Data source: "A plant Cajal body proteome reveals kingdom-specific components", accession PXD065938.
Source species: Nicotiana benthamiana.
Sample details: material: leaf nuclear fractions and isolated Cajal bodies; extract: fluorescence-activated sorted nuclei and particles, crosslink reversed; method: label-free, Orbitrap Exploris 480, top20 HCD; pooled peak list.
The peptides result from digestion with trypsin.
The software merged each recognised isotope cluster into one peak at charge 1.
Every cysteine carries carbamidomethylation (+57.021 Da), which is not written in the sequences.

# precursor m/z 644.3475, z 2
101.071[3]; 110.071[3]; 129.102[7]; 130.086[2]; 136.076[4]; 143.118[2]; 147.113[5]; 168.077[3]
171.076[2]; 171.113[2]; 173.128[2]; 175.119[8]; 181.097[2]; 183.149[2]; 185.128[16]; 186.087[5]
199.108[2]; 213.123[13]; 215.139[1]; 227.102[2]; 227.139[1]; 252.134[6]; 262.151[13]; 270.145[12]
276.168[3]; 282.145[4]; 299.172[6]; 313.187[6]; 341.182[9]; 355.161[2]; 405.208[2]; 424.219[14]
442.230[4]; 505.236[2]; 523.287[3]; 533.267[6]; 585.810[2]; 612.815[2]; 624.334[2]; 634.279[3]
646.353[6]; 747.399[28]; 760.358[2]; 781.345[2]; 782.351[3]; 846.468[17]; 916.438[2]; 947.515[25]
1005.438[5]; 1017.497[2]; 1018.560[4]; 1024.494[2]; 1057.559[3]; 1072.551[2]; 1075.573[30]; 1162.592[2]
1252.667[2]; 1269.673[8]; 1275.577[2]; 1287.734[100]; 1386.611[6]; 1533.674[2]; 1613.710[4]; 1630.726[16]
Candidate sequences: {"(+26)-VSGATVTIQETR": "more likely than not, 80%"}
Ion assignments: 101.071 is Imm-Q, 175.119 is y1+, 185.128 is a2+, 213.123 is b2+, 215.139 is internal TI, 252.134 is b3-H2O+, 270.145 is b3+, 276.168 is y2+, 313.187 is a4+, 341.182 is b4+, 405.208 is y3+, 424.219 is b5-H2O+, 442.230 is b5+, 523.287 is b6-H2O+, 533.267 is y4+, 624.334 is b7-H2O+, 646.353 is y5+, 747.399 is y6+, 846.468 is y7+, 947.515 is y8+, 1018.560 is y9+, 1057.559 is y10-H2O+, 1075.573 is y10+